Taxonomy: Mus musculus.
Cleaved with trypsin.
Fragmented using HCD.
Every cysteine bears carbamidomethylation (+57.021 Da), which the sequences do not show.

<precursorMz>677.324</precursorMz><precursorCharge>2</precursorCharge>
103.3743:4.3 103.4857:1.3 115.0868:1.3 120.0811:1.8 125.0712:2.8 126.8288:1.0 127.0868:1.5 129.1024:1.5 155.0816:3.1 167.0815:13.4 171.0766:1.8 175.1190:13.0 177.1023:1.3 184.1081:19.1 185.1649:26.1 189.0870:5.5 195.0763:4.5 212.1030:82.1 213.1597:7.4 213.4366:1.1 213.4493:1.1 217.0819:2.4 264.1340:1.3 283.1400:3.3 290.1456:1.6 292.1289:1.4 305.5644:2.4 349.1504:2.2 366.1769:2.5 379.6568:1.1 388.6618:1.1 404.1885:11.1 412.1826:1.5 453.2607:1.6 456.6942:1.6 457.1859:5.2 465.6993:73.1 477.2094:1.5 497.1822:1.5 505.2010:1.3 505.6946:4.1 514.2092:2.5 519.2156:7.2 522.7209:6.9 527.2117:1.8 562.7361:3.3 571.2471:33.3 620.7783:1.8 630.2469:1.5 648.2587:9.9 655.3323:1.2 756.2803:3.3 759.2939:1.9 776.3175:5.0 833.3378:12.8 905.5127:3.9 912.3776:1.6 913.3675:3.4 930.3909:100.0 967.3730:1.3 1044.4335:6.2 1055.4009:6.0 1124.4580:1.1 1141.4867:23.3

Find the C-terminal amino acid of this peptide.
Arginine (R)

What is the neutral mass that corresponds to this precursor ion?
Multiplying (m/z − 1.00728) by 2 gives a neutral mass of 1352.633 Da.

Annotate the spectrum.
930.3909 -> y(8); 212.1030 -> int. PN; 465.6993 -> y(8)(2+); 571.2471 -> y(10)(2+); 185.1649 -> a(2); 1141.4867 -> y(10); 184.1081 -> int. PN-CO; 175.1190 -> y(1); 833.3378 -> y(7); 404.1885 -> y(3); 648.2587 -> y(5); 213.1597 -> b(2); 519.2156 -> y(4); 522.7209 -> y(9)(2+); 1044.4335 -> y(9); 457.1859 -> y(8)-NH3(2+); 776.3175 -> y(6); 913.3675 -> y(8)-NH3; 562.7361 -> y(10)-NH3(2+); 283.1400 -> int. PGQ; 155.0816 -> int. PG; 366.1769 -> int. PNPG; 514.2092 -> y(9)-NH3(2+); 759.2939 -> y(6)-NH3; 620.7783 -> y(11)(2+); 527.2117 -> int. PGQED; 912.3776 -> y(8)-H2O; 290.1456 -> y(2); 456.6942 -> y(8)-H2O(2+); 412.1826 -> int. PGQE; 127.0868 -> int. PG-CO; 630.2469 -> y(5)-H2O; 388.6618 -> y(6)(2+); 379.6568 -> y(6)-H2O(2+); 1124.4580 -> y(10)-NH3

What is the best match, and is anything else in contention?
LVPNPGQEDNDR
Certainty: almost certain

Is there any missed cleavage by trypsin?
No site was missed.